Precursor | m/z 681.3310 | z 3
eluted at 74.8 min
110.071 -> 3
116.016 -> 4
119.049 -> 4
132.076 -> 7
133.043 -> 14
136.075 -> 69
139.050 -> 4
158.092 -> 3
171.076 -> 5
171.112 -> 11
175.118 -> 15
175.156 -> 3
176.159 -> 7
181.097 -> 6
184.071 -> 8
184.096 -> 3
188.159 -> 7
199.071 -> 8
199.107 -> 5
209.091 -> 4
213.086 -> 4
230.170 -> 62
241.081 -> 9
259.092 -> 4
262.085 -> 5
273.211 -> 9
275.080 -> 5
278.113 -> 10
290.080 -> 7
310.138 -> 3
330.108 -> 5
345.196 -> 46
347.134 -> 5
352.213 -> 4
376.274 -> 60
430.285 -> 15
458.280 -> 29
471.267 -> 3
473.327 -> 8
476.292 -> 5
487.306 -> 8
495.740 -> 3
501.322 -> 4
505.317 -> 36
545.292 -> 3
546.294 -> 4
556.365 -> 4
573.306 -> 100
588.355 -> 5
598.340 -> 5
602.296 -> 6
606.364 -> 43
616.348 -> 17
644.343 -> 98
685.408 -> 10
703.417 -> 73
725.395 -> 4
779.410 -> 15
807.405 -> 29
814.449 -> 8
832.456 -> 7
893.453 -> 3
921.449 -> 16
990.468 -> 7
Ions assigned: 376.274 = y(1) +K(+229.16); 505.317 = y(2) +E; 606.364 = y(3) +T; 703.417 = y(4) +P; 352.213 = y(4)^2+; 832.456 = y(5) +E; 345.196 = b(1) +(+229.16)-D; 458.280 = b(2) +I; 573.306 = b(3) +N(+0.98); 644.343 = b(4) +A; 807.405 = b(5) +Y; 921.449 = b(6) +N; 487.306 = y(2)-H2O; 588.355 = y(3)-H2O; 685.408 = y(4)-H2O; 814.449 = y(5)-H2O; 430.285 = a(2); 616.348 = a(4); 779.410 = a(5); 893.453 = a(6); 171.112 = int(PT-CO); 181.097 = int(PT-H2O); 199.107 = int(PT); 241.081 = int(EE-H2O); 259.092 = int(EE); 262.085 = int(C(+57.02)E-CO); 275.080 = int(NC(+57.02)); 278.113 = int(YN); 290.080 = int(C(+57.02)E); 133.043 = Imm-C(cam); 136.075 = Imm-Y; 230.170 = tag ion
Candidate: (+229.16)-DIN(+0.98)AYNC(+57.02)EEPTEK(+229.16)
Certainty: 99%
Alternative assignments: none found
Theoretical neutral mass: 2040.9716 Da
Bond coverage: 11 of 12
Protein match: Peroxiredoxin-6 (PRDX6, P30041)
Location: 85-97

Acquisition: Taxon: Homo sapiens. Experimental condition: strain: KKU-213; material: biliary tract cancer cells; extract: whole proteome. Enzymatic digestion was performed using trypsin. Instrument of acquisition: Q Exactive.